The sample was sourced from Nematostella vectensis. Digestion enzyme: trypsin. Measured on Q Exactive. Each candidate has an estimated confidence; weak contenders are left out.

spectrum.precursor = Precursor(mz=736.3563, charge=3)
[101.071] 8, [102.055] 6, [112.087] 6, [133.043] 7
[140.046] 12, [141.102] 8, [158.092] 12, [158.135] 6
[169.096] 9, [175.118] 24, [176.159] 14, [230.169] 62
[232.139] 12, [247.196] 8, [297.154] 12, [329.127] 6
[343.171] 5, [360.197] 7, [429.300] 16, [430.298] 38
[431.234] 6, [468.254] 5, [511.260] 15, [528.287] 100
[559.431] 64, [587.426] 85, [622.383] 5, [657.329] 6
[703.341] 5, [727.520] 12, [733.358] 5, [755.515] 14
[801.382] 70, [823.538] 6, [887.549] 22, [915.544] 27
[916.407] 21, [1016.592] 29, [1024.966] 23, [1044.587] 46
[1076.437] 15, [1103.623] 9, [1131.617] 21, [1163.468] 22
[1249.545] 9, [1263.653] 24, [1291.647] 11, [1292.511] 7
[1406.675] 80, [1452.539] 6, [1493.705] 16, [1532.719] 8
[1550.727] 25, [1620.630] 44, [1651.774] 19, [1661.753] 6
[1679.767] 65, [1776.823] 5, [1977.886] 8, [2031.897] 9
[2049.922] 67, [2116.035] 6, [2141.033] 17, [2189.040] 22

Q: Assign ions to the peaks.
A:
- 175.12: y1 +R
- 232.14: y2 +G
- 360.20: y3 +Q
- 431.23: y4 +A
- 528.29: y5 +P
- 657.33: y6 +E
- 801.38: y8 +SG
- 916.41: y9 +D
- 1076.44: y10 +C[Carbamidomethyl]
- 1163.47: y11 +S
- 1292.51: y12 +E
- 1452.54: y13 +C[Carbamidomethyl]
- 1620.63: y15 +PA
- 587.43: b1 +[TMT6plex]-K[TMT6plex]
- 755.52: b3 +PA
- 915.54: b4 +C[Carbamidomethyl]
- 1044.59: b5 +E
- 1131.62: b6 +S
- 1291.65: b7 +C[Carbamidomethyl]
- 1406.68: b8 +D
- 1493.71: b9 +S
- 1550.73: b10 +G
- 1679.77: b11 +E
- 1776.82: b12 +P
- 158.09: y1-NH3
- 343.17: y3-NH3
- 511.26: y5-NH3
- 1532.72: b10-H2O
- 1661.75: b11-H2O
- 559.43: a1
- 727.52: a3
- 887.55: a4
- 1016.59: a5
- 1103.62: a6
- 1263.65: a7
- 1651.77: a11
- 141.10: internal PA-CO
- 169.10: internal PA
- 297.15: internal PAQ
- 329.13: internal PAC[Carbamidomethyl]
- 101.07: imm Q
- 102.06: imm E
- 112.09: imm R-NH3
- 133.04: imm C(cam)
- 230.17: cleaved tag

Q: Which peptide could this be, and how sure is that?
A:
#1 [TMT6plex]-K[TMT6plex]PAC[Carbamidomethyl]ESC[Carbamidomethyl]DSGEPAQGR (prob. 0.99)

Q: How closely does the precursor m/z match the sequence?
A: From the calculated m/z, 736.3577, an error of -1.9 ppm follows.